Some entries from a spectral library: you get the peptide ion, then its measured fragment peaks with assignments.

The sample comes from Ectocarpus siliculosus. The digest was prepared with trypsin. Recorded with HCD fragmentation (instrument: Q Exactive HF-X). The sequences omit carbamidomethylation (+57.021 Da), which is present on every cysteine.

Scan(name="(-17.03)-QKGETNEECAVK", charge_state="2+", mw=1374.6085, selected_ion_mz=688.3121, mzs=np.array([101.0716,102.0554,110.0717,115.0510,129.1025,130.0865,131.0819,143.0819,147.0587,147.0764,147.1130,159.0769,171.0767,175.1199,178.0530,187.0727,204.0979,210.0255,215.5752,222.1236,223.1083,240.1346,246.1810,271.1204,276.0992,279.1453,288.1207,297.1552,300.1215,302.2796,317.2169,374.1710,378.1474,398.2054,426.1984,477.2531,485.1279,527.2469,596.2277,606.2905,635.2984,636.2914,638.8304,641.2906,678.8391,679.3065,730.3440,735.3263,753.3032,846.8787,849.3721,883.3445,895.3593,950.4274,951.4133,953.3749,959.3845,972.3636,1018.5392,1059.3785,1085.4323,1087.3960,1130.4269,1136.4952]), intensities=np.array([9,17,9,10,100,29,56,29,9,19,67,65,29,31,17,8,22,30,25,15,6,63,19,6,6,9,10,20,6,11,12,6,6,19,32,23,15,11,7,24,8,7,17,7,7,39,7,17,8,7,27,9,7,47,11,6,6,6,8,7,7,6,8,31]), ann=["immonium Q","immonium E","","","y1-H2O","y1-NH3","","","","","y1","internal GE-CO","","","","internal GE","","","","b2-H2O","b2-NH3","b2","y2","","","b3-H2O","internal GET","b3","","","y3","","","a4","b4","y4","","b5","","y5","","","","b6","","precursor-H2O^2","","y6","b7-NH3","","y7","","","y8","","","","","","","","","b10","y10"])
Posterior probability: 99%

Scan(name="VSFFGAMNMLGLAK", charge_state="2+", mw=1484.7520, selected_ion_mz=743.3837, mzs=np.array([110.0713,112.0506,120.0811,123.1170,129.1024,133.0434,134.9941,136.0628,136.0756,143.1182,147.1132,149.0449,152.0569,161.0912,167.0556,171.1117,175.1193,187.1071,187.1431,199.1812,201.1233,202.1073,204.0681,207.1138,212.1023,218.1504,235.1076,239.0939,258.1443,267.1499,295.1435,299.0628,300.0613,301.0607,302.2765,316.1673,329.1487,334.1765,359.0265,361.0249,388.2544,392.1667,401.1507,415.0353,417.0323,449.1920,460.2233,470.1885,506.2399,612.2472,632.3745,711.3239,746.4190,822.3816,858.3885,877.4529,894.4727,919.4268,948.5034,959.4381,1005.5239,1006.5109,1087.5164,1152.5844]), intensities=np.array([9,9,100,5,31,11,6,7,25,6,15,5,9,5,11,6,12,9,6,7,7,13,5,7,7,9,7,6,8,13,6,28,12,19,13,19,10,6,11,19,8,8,9,6,5,9,7,8,6,26,6,15,11,6,20,14,6,8,7,7,41,15,5,17]), ann=["","","immonium F","","y1-H2O","","","","","","y1","","","","","","","b2","","","y2-NH3","","","","","y2","","","","","","","","","","b3-H2O","","b3","","","y4","","","","","","","","","","y6","","y7","","","y8","","","y9","","y10","","","y11"])
Posterior probability: 99%